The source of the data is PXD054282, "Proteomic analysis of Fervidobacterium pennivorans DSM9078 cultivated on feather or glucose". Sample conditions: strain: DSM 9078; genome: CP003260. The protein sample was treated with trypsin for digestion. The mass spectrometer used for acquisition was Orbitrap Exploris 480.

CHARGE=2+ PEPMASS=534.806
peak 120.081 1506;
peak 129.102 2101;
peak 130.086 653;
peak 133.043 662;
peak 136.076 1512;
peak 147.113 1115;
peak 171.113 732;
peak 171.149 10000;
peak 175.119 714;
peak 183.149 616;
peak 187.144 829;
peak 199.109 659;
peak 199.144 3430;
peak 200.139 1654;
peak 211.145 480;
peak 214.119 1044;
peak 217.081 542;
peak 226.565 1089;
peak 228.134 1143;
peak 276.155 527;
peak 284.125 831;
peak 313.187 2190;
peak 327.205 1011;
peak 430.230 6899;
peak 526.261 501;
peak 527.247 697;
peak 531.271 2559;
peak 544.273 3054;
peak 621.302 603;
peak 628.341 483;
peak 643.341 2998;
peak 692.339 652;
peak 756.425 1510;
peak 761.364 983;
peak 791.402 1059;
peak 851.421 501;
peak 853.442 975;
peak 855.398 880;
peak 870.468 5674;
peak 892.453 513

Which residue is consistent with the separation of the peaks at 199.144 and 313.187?
The difference is 114.043, which corresponds to asparagine (N), residue mass 114.043.

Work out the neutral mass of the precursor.
Multiplying (m/z − 1.00728) by 2 gives a neutral mass of 1067.597 Da.

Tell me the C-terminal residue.
K (lysine).

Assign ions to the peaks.
y1-H2O at 129.102, y1-NH3 at 130.086, y1 at 147.113, a2 at 171.149, b2 at 199.144, internal NL-CO at 200.139, internal VN at 214.119, internal NL at 228.134, y2 at 276.155, internal PGE at 284.125, b3 at 313.187, internal VNL at 327.205, y4 at 430.230, y5-H2O at 526.261, y5-NH3 at 527.247, y5 at 544.273, y6 at 643.341, y7 at 756.425, y8-NH3 at 853.442, y8 at 870.468

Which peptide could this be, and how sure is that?
1. VVNLVNPGEK	0.99

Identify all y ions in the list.
y1, y2, y4, y5, y6, y7 and y8.